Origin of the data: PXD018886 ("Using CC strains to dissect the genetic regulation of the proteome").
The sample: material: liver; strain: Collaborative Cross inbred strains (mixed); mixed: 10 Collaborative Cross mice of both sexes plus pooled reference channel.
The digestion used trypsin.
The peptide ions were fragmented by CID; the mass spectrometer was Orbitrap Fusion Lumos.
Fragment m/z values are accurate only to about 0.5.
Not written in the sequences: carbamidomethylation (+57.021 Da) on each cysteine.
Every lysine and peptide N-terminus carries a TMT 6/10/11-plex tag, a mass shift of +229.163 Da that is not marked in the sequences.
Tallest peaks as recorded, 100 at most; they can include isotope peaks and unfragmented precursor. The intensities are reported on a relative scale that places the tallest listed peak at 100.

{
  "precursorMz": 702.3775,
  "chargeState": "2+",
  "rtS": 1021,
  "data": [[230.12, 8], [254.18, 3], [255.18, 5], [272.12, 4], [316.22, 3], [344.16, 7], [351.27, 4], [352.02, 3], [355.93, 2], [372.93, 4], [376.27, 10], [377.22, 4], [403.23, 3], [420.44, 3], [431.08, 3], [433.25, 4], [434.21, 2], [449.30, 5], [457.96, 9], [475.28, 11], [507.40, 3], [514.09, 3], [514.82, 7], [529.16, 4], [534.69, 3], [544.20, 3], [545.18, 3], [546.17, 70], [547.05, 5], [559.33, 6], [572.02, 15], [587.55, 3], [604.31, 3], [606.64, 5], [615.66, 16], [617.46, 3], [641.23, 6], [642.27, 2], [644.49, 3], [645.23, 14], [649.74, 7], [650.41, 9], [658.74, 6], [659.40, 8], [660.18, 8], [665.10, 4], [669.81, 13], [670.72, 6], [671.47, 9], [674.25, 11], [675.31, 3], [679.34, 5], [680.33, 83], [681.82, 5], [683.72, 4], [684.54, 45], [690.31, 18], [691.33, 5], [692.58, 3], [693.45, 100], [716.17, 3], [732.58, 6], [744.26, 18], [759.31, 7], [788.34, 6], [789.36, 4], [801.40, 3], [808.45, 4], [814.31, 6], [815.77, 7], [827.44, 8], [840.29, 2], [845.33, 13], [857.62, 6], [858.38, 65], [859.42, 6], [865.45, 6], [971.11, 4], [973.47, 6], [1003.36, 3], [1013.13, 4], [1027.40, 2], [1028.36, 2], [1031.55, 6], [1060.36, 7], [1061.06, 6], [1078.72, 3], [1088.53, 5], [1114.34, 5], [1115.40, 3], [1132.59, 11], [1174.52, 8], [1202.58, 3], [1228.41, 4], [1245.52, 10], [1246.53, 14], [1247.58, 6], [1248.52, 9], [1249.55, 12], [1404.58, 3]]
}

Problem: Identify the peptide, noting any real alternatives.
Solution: NSDVVTWTPR
Conf.: high

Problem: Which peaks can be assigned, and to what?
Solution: 272.12 is y2+ | 559.33 is y4+ | 660.18 is y5+ | 759.31 is y6+ | 858.38 is y7+ | 973.47 is y8+ | 1060.36 is y9+ | 344.16 is b1+ | 431.08 is b2+ | 546.17 is b3+ | 645.23 is b4+ | 744.26 is b5+ | 845.33 is b6+ | 1031.55 is b7+ | 1132.59 is b8+ | 840.29 is y7-H2O+ | 529.16 is b3-NH3+ | 827.44 is b6-H2O+ | 403.23 is a2+ | 693.45 is precursor-H2O++ | 547.05 is b3+ 13C | 859.42 is y7+ 13C